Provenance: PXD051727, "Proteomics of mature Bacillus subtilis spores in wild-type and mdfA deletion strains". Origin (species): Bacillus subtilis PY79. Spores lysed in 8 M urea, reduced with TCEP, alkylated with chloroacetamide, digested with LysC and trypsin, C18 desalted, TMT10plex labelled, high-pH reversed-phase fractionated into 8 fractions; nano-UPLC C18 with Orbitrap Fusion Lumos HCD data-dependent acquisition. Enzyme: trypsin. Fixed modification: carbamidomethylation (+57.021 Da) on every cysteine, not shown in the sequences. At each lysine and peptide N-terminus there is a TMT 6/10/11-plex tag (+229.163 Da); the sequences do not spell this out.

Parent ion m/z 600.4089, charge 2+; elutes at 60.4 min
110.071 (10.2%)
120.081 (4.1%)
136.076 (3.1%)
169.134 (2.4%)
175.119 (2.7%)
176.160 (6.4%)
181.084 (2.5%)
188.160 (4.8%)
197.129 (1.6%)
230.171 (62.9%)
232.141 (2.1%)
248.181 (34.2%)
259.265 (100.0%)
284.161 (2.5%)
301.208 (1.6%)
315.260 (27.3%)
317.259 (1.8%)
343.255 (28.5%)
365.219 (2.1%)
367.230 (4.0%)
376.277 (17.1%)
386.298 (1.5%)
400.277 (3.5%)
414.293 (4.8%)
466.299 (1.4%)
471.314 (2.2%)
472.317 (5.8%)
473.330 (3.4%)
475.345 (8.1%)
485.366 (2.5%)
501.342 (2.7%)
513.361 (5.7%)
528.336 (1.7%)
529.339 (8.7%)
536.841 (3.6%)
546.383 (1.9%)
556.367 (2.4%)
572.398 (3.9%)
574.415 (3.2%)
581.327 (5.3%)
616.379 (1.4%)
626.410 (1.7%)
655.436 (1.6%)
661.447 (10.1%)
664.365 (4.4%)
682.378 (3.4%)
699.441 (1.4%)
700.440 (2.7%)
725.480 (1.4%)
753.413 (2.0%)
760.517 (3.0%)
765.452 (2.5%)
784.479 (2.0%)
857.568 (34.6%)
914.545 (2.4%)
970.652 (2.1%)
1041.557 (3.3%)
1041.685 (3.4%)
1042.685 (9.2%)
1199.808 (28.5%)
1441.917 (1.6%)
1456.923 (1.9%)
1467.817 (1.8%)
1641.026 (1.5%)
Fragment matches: whole tag 230.171, y6 857.568, b1 343.255, a1 315.260, y1 376.277, y4 661.447, y2 475.345, y3 574.415, y5 760.517, internal PVS 284.161, b4 626.410, b5 725.480
Suggested sequence: IPVSVVK
Confidence in the match: 99%
Mods: only the fixed ones
Chemical formula: C51[13C]8H104N10[15N]2O13
Calculated monoisotopic mass: 1198.8055 Da
Intensity explained: 38%
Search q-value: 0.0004
Source protein: Uncharacterized NTE family protein YlbK (ylbK, O34731)
Protein's organism: Bacillus subtilis
Order not shown by the fragments: none